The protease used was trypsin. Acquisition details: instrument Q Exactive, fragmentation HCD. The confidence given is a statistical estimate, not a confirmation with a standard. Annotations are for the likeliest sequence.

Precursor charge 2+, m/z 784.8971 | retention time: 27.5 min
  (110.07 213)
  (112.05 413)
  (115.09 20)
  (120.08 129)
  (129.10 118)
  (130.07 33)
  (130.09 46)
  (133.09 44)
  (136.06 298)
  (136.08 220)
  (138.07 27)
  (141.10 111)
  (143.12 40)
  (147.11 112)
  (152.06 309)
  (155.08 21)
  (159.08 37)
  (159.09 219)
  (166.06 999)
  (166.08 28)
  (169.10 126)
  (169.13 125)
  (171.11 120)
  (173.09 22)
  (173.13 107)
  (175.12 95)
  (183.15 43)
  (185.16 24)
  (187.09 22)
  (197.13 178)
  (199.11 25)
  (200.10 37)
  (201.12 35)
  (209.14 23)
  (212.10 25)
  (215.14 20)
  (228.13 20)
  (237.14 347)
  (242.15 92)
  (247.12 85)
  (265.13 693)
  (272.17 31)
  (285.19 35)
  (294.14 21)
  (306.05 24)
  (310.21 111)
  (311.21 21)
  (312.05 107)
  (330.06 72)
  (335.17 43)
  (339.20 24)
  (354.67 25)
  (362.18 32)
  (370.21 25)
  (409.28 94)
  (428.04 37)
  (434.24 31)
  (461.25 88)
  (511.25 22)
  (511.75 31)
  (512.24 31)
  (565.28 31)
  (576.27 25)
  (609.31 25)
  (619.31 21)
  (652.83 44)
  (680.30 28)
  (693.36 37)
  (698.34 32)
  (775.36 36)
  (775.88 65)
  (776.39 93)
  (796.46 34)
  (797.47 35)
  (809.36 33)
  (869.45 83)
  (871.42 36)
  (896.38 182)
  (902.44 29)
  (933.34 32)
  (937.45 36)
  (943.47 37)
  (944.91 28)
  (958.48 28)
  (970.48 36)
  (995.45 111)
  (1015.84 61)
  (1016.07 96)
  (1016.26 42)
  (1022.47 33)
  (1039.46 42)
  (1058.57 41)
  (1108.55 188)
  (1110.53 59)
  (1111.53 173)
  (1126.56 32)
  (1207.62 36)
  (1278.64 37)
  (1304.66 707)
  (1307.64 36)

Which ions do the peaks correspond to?
110.07 imm H; 129.10 y_1-18; 130.09 y_1-17; 138.07 a_1; 147.11 y_1; 166.06 b_1; 169.13 int(VP-28); 197.13 int(VP); 237.14 a_2; 247.12 b_2-18; 265.13 b_2; 310.21 int(PVL); 335.17 y_3; 362.18 b_3; 409.28 int(VPVL); 434.24 y_4; 461.25 b_4; 565.28 y_5; 652.83 y_12^2+; 680.30 y_6; 693.36 y_13-18^2+; 775.88 p-18^2+; 776.39 p-17^2+; 809.36 y_7; 896.38 y_8; 995.45 y_9; 1108.55 y_10; 1207.62 y_11; 1304.66 y_12

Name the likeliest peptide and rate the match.
- (+27.99)-HVPVLVSEDMVGMK (highly likely)